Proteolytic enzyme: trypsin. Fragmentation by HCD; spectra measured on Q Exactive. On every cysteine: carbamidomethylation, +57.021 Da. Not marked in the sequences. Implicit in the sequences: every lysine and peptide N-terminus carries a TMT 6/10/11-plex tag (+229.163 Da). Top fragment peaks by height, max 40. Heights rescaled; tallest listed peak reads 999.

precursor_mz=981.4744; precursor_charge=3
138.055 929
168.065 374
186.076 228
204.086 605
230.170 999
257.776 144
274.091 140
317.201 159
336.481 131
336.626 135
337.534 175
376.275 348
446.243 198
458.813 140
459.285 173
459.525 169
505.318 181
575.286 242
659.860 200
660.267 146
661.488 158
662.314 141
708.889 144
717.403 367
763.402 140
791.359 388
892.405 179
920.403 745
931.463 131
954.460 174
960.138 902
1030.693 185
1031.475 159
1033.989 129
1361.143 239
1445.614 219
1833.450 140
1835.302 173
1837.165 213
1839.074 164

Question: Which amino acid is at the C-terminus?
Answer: Lysine (K).

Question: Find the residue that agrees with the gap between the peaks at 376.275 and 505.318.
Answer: The spacing of 129.043 matches glutamate (E), whose residue mass is 129.043.

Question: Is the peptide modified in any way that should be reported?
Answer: Yes, namely oxidation on M8.

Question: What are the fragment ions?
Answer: 376.28 is y1 | 505.32 is y2 | 763.40 is y4 | 717.40 is y8²⁺ | 317.20 is b1 | 446.24 is b2 | 575.29 is b3 | 662.31 is b4 | 791.36 is b5 | 920.40 is b6 | 708.89 is y8-NH3²⁺ | 1445.61 is b11-CH4SO | 892.41 is a6 | 960.14 is precursor-CH4SO³⁺ | 230.17 is whole tag

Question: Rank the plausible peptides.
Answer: SEESEEPM(ox)ETDQNAKEEEK
Confidence in the match: 99%

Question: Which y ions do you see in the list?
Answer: y1, y2, y4 and y8.

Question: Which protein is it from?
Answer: Heat shock 70 kDa protein 4 (Hspa4, Q61316), residues 503 to 521.

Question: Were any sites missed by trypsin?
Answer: 1, on the C-terminal side of K15.

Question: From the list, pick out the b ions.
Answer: b1, b2, b3, b4, b5 and b6.